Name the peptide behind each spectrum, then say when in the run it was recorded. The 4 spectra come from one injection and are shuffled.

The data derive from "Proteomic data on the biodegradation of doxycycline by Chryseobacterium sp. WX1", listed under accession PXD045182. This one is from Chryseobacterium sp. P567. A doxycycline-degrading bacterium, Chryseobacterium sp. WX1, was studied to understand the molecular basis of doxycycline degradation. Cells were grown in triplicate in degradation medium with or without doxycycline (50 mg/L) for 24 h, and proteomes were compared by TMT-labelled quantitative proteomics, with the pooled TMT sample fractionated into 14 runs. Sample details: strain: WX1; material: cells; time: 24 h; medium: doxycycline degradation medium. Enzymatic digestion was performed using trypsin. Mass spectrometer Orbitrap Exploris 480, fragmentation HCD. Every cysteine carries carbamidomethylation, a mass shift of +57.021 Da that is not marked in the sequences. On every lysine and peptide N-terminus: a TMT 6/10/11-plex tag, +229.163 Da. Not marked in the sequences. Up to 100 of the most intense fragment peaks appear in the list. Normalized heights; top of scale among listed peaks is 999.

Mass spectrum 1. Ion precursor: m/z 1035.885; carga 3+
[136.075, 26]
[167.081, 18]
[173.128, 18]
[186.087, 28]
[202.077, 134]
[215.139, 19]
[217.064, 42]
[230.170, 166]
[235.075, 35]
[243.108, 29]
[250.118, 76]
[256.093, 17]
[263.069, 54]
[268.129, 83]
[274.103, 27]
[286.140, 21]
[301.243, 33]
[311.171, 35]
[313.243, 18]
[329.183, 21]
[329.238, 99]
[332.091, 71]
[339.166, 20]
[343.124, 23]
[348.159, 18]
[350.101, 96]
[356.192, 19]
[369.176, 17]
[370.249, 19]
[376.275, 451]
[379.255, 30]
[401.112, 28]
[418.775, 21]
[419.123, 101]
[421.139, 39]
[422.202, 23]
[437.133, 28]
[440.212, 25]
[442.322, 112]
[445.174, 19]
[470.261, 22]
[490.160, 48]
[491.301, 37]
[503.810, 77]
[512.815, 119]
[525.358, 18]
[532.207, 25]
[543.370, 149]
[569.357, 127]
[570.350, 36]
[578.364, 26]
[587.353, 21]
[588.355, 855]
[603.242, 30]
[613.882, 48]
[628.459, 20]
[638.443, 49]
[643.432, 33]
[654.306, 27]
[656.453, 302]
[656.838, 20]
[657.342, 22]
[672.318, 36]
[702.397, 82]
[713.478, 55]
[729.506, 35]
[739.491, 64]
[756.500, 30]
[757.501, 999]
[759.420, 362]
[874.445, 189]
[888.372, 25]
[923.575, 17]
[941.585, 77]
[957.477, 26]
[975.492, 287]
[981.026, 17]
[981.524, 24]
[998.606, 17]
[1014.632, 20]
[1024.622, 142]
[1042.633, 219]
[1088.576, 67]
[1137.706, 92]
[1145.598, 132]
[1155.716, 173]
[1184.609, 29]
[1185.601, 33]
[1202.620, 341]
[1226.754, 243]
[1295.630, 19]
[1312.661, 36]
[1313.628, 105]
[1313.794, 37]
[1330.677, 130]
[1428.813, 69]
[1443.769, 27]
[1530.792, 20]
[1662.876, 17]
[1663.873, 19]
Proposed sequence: VITLTPSTIASDM[Oxidation]SIQGGLTDGNPDK - 0.99
Peak annotations: 757.501 -> b5, 588.355 -> y3, 376.275 -> y1, 759.420 -> y5, 1202.620 -> y10, 656.453 -> b4, 975.492 -> y7, 1226.754 -> b10, 1042.633 -> b8, 874.445 -> y6, 1155.716 -> b9, 230.170 -> tag ion, 543.370 -> b3, 1024.622 -> b8-H2O, 1145.598 -> y9, 1330.677 -> y11, 442.322 -> b2, 329.238 -> b1, 350.101 -> SDM[Oxidation] internal, 1137.706 -> b9-H2O, 268.129 -> TPS-H2O internal, 702.397 -> y4, 941.585 -> b7, 332.091 -> SDM[Oxidation]-H2O internal, 1428.813 -> b12, 1088.576 -> y8, 739.491 -> b5-H2O, 263.069 -> DM[Oxidation] internal, 638.443 -> b4-H2O, 217.064 -> M[Oxidation]S-H2O internal, 421.139 -> ASDM[Oxidation] internal, 491.301 -> y2, 1313.794 -> b11, 570.350 -> y3-H2O, 1312.661 -> y11-H2O, 729.506 -> a5, 235.075 -> M[Oxidation]S internal, 311.171 -> SIQ-H2O internal, 1185.601 -> y10-NH3, 301.243 -> a1, 1184.609 -> y10-H2O, 243.108 -> QGG internal, 186.087 -> QG internal, 437.133 -> SDM[Oxidation]S internal, 1443.769 -> y12, 274.103 -> ASD internal, 957.477 -> y7-H2O, 470.261 -> PSTIA internal, 657.342 -> y11-H2O++ M+1, 286.140 -> TPS internal, 329.183 -> SIQ internal, 656.838 -> y11-H2O++, 628.459 -> a4, 1014.632 -> a8, 1530.792 -> y13, 1663.873 -> b14 M+1, 356.192 -> IQGG internal, 215.139 -> IT internal, 348.159 -> M[Oxidation]SI internal, 525.358 -> b3-H2O, 256.093 -> ASD-H2O internal, 1662.876 -> b14, 923.575 -> b7-H2O
RT (min): 38.6

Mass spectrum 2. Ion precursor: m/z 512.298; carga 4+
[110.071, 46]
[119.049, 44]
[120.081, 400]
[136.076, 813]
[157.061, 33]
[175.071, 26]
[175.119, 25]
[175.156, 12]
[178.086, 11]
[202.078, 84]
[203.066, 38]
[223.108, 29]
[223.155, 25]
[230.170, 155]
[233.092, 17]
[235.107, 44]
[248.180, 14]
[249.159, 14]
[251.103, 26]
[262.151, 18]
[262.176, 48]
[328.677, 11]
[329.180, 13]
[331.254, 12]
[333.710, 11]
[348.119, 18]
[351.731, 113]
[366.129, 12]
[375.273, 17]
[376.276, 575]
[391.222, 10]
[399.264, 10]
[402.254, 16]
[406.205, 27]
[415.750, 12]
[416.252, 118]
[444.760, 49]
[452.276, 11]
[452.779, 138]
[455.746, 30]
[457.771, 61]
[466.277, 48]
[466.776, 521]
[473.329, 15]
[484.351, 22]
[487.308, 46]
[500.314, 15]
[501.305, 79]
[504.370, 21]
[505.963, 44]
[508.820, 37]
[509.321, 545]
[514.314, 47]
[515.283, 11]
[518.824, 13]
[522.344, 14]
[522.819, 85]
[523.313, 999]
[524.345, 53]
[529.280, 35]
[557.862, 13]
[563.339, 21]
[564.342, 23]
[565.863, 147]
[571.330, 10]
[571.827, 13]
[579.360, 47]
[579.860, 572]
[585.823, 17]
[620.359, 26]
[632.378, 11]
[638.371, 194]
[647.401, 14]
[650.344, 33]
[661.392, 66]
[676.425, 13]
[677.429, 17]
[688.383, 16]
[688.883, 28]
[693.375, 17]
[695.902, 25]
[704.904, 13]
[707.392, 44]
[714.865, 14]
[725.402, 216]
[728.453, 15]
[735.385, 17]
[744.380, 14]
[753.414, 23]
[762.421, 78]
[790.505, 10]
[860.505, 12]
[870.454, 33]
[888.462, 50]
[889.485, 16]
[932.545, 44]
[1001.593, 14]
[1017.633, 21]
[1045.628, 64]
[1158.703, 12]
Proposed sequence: KDETLIYSDFK - 0.99
Peak annotations: 523.313 -> b5++, 136.076 -> Imm-Y, 376.276 -> y1, 579.860 -> b6++, 466.776 -> b4++, 120.081 -> Imm-F, 725.402 -> y4, 638.371 -> y3, 230.170 -> tag ion, 416.252 -> b3++, 351.731 -> b2++, 762.421 -> b9++, 661.392 -> b7++, 1045.628 -> b5, 457.771 -> b4-H2O++, 888.462 -> y5, 262.176 -> y2++, 514.314 -> b5-H2O++, 932.545 -> b4, 707.392 -> y4-H2O, 203.066 -> SD internal, 870.454 -> y5-H2O, 223.108 -> YS-CO internal, 620.359 -> y3-H2O, 175.071 -> SD-CO internal, 251.103 -> YS internal, 695.902 -> b8-H2O++, 753.414 -> b9-H2O++, 1017.633 -> a5, 348.119 -> YSD-H2O internal, 233.092 -> YS-H2O internal, 704.904 -> b8++, 1158.703 -> b6, 366.129 -> YSD internal
RT (min): 33.3

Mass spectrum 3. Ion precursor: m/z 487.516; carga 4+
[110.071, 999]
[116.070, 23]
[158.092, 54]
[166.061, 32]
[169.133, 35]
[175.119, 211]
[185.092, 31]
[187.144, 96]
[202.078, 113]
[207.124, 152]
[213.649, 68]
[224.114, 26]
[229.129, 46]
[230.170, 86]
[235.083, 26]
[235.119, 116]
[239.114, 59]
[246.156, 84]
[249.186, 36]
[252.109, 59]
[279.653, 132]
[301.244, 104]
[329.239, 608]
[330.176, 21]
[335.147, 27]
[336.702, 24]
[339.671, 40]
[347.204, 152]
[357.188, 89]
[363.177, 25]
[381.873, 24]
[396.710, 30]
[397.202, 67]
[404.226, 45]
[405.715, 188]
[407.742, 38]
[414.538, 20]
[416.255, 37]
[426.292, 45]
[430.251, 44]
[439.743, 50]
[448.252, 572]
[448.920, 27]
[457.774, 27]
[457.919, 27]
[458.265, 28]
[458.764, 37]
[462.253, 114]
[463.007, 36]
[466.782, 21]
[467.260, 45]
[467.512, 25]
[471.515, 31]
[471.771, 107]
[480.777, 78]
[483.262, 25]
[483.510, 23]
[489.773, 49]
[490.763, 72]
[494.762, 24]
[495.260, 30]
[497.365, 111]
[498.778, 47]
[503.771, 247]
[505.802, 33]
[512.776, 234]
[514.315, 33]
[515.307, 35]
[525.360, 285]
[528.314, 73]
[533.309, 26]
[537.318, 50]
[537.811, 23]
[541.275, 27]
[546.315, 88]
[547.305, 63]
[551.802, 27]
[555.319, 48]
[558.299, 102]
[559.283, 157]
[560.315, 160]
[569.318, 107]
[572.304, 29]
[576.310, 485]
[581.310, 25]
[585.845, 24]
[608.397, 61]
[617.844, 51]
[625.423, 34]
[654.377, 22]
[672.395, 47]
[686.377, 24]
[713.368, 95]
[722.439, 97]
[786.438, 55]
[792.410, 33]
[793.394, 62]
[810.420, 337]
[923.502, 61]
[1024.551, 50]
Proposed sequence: VPVM[Oxidation]NHTIPHQTTAR - 0.99
Peak annotations: 110.071 -> Imm-H, 329.239 -> b1, 448.252 -> y4, 576.310 -> y5, 810.420 -> y7, 525.360 -> b3, 503.771 -> b7-H2O++, 512.776 -> b7++, 175.119 -> y1, 405.715 -> y7++, 560.315 -> b8-H2O++, 559.283 -> y5-NH3, 347.204 -> y3, 207.124 -> PH-CO internal, 279.653 -> y5-H2O++, 235.119 -> PH internal, 462.253 -> b6++, 497.365 -> a3, 569.318 -> b8++, 301.244 -> a1, 558.299 -> y5-H2O, 722.439 -> b5-CH4SO, 713.368 -> y6, 357.188 -> y6++, 230.170 -> tag ion, 246.156 -> y2, 397.202 -> y7-NH3++, 793.394 -> y7-NH3, 608.397 -> b4-CH4SO, 923.502 -> b6, 252.109 -> NH internal, 239.114 -> HT internal, 786.438 -> b5, 158.092 -> y1-NH3, 617.844 -> b9++, 1024.551 -> b7, 672.395 -> b4, 229.129 -> y2-NH3, 426.292 -> b2, 792.410 -> y7-H2O, 471.515 -> p-CH4SO++++, 396.710 -> y7-H2O++, 572.304 -> y10-H2O++, 457.919 -> b10+++, 224.114 -> NH-CO internal, 363.177 -> PHQ internal, 581.310 -> y10++, 483.262 -> p-NH3++++, 686.377 -> b10++, 483.510 -> p-NH3++++ M+1, 330.176 -> y3-NH3
RT (min): 14.8

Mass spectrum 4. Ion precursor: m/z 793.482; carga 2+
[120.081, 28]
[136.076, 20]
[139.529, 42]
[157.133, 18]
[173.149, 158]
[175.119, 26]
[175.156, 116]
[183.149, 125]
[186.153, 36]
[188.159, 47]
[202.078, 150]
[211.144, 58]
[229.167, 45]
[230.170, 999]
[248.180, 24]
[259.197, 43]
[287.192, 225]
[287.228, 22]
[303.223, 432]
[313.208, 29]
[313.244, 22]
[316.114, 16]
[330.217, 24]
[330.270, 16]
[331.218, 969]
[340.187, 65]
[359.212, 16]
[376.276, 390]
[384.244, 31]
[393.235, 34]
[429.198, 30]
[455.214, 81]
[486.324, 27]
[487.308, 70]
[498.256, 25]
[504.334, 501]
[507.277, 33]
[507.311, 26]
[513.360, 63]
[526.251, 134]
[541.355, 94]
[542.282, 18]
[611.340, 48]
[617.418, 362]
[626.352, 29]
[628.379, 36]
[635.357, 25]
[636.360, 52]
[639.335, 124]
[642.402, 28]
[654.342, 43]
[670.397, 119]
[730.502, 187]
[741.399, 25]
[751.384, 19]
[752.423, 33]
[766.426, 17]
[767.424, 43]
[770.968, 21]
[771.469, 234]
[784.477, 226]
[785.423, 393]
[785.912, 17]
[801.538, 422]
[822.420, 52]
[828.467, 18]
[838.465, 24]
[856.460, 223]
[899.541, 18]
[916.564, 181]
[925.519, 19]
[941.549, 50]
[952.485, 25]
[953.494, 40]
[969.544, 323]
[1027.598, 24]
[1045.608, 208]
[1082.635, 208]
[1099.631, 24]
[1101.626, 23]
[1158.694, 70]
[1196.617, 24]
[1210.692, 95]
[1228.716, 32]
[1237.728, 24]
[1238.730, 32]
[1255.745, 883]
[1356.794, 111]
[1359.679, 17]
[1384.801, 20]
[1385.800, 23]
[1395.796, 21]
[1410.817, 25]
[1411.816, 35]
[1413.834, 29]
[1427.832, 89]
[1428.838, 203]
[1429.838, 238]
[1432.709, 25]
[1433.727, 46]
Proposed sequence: TPIEDALIQK - 0.99
Peak annotations: 230.170 -> tag ion, 331.218 -> b1, 1255.745 -> y9, 504.334 -> y2, 303.223 -> a1, 801.538 -> y5, 785.423 -> b5, 376.276 -> y1, 617.418 -> y3, 969.544 -> b7, 784.477 -> p-H2O++, 856.460 -> b6, 1045.608 -> y7, 1082.635 -> b8, 730.502 -> y4, 916.564 -> y6, 526.251 -> PIEDA internal, 183.149 -> PI-CO internal, 639.335 -> PIEDAL internal, 670.397 -> b4, 1210.692 -> b9, 541.355 -> b3, 455.214 -> PIED internal, 1158.694 -> y8, 487.308 -> y2-NH3, 340.187 -> PIE internal, 513.360 -> a3, 211.144 -> PI internal, 941.549 -> a7, 628.379 -> y9++, 1238.730 -> y9-NH3, 429.198 -> IEDA internal, 642.402 -> a4, 486.324 -> y2-H2O, 1027.598 -> y7-H2O, 1237.728 -> y9-H2O, 899.541 -> y6-NH3, 828.467 -> a6, 316.114 -> EDA internal
RT (min): 35.1